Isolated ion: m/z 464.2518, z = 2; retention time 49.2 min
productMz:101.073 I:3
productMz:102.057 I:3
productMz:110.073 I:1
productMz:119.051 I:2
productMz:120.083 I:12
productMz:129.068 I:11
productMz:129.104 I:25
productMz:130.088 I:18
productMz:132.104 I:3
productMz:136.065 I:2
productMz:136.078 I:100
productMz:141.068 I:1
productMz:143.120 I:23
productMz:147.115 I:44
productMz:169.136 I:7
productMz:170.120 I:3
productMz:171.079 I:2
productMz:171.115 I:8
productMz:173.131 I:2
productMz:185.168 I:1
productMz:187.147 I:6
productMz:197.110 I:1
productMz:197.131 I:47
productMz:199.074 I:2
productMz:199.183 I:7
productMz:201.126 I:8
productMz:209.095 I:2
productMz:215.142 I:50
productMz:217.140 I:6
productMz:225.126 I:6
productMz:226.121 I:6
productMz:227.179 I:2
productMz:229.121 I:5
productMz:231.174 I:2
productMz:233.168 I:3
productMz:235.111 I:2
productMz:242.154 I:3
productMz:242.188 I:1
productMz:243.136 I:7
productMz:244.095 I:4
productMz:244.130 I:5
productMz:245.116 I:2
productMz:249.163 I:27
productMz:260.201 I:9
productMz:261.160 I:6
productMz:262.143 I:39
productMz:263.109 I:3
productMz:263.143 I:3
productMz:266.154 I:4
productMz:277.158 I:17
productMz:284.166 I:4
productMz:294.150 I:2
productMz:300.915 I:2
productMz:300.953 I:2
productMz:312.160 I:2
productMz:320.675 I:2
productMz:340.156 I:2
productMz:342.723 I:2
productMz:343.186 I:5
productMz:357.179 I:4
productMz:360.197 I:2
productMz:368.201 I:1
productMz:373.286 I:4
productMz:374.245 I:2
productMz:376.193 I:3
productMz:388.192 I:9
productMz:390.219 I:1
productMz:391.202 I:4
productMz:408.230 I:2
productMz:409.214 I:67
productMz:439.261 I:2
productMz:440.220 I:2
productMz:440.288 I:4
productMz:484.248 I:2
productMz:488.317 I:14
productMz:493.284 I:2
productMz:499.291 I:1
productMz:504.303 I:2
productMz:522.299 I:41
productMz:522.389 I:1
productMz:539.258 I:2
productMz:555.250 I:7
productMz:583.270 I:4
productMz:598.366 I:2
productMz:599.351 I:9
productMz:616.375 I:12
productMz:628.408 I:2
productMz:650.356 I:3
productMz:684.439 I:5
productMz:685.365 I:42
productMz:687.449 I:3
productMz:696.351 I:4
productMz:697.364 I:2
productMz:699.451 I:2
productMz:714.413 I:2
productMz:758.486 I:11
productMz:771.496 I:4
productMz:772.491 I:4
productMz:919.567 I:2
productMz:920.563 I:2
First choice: EIYLFDK
Estimated confidence: 99%
Not ruled out: none in contention
Chemical formula: C45H66N8O13
Theoretical neutral mass: 926.4749 Da
Mass error: +15.2 ppm
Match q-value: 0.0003
Protein match: Uncharacterized protein (BTBSAS_70123, A0A1D2LG58)
Neutral mass: 926.489 Da
Order not shown by the fragments: E1-I2
Labelled peaks: 136.078 is immonium Y | 409.214 is y3 | 215.142 is a2 | 147.115 is y1 | 685.365 is y5 | 522.299 is y4 | 262.143 is y2 | 249.163 is int IY-CO | 129.104 is y1-H2O | 130.088 is y1-NH3 | 277.158 is int IY | 120.083 is immonium F | 388.192 is b3-H2O | 243.136 is b2 | 225.126 is b2-H2O | 244.130 is y2-H2O | 343.186 is y5(2+) | 391.202 is y3-H2O | 102.057 is a1 | 376.193 is int LFD | 539.258 is int YLFD | 245.116 is y2-NH3

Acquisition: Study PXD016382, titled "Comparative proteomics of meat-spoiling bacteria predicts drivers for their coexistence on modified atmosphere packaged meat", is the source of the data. Protease used: trypsin. For these measurements the instrument was Q Exactive HF-X and fragmentation was done by HCD.